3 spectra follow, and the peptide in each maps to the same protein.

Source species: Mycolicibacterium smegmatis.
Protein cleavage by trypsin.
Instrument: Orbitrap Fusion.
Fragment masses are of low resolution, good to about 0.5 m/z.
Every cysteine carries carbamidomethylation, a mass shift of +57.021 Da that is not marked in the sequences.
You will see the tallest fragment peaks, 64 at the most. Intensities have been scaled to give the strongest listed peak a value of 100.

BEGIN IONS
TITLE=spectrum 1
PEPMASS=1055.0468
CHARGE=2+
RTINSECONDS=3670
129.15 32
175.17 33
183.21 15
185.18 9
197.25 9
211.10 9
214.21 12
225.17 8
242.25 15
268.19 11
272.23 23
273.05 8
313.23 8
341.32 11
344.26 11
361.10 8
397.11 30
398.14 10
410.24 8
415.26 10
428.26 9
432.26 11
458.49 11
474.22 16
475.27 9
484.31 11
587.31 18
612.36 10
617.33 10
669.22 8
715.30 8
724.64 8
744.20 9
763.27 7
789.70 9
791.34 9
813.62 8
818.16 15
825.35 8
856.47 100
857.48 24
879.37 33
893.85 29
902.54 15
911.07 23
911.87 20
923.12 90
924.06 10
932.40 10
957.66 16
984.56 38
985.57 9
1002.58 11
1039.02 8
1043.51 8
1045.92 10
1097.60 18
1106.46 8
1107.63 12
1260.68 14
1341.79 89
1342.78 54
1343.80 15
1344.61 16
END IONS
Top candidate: YTPLGESTYLKPGDEAIVR 99%
Marked peaks:
mz,ion
175.17,y1
587.31,y5
856.47,y8
984.56,y9
1097.60,y10
1260.68,y11
789.70,y14 2+
818.16,y15 2+
923.12,y17 2+
475.27,b4
344.26,b3-H2O
1107.63,b10-H2O
1045.92,p-H2O 2+
857.48,y8 iso1
985.57,y9 iso1

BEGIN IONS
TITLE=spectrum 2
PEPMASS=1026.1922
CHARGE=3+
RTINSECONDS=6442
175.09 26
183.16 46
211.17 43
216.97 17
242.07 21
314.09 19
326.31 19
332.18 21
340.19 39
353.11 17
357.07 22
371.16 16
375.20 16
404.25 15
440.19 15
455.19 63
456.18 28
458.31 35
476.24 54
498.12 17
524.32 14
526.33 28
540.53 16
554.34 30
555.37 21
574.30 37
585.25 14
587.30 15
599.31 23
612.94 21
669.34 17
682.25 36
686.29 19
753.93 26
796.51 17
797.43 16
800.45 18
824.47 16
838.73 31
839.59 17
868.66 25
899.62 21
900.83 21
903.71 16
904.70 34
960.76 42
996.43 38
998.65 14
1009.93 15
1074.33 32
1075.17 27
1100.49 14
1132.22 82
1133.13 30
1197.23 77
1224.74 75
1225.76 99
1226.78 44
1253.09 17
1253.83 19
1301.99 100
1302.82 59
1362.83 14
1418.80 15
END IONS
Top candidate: GSDDTPLEDVGALMVASGHPEVVLIGIGATR 99%
Marked peaks:
mz,ion
175.09,y1
404.25,y4
574.30,y6
800.45,y8
899.62,y9
998.65,y10
1224.74,y12
612.94,y12 2+
1418.80,y14
838.73,y17 2+
960.76,y19 2+
996.43,y20 2+
1074.33,y22 2+
1253.09,y25 2+
375.20,b4
476.24,b5
686.29,b7
242.07,b3-H2O
357.07,b4-H2O

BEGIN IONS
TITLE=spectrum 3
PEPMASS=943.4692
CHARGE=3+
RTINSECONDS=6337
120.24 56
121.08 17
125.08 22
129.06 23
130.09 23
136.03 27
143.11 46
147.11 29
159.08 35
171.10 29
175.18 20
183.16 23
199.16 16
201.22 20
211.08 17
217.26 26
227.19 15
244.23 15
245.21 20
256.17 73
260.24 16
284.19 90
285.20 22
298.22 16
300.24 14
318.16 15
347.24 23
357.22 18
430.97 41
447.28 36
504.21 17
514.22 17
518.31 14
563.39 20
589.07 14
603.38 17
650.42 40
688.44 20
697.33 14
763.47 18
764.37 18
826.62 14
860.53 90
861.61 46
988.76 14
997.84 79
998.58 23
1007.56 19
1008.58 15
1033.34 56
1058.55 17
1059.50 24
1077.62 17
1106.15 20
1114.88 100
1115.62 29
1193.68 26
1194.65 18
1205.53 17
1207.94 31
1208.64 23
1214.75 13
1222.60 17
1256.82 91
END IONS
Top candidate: GIFPWYAPGRDDFLGEFPLSSESIK 99%
Marked peaks:
mz,ion
147.11,y1
260.24,y2
347.24,y3
563.39,y5
650.42,y6
763.47,y7
860.53,y8
430.97,y8 2+
1007.56,y9
1193.68,y11
997.84,y18 2+
1114.88,y20 2+
1207.94,y21 2+
171.10,b2
318.16,b3
764.37,b6
688.44,b12 2+
300.24,b3-H2O
143.11,a2
1033.34,y19 2+ or b18 2+
120.24,imm F
136.03,imm Y
159.08,imm W
861.61,y8 iso1
1008.58,y9 iso1
1194.65,y11 iso1

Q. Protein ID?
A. Uncharacterized protein (MSMEI_6244, I7FMW9).

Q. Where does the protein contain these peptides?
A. GIFPWYAPGRDDFLGEFPLSSESIK (46-70), GSDDTPLEDVGALMVASGHPEVVLIGIGATR (204-234), YTPLGESTYLKPGDEAIVR (235-253).

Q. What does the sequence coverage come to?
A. A total of 75 of 272 residues (28%).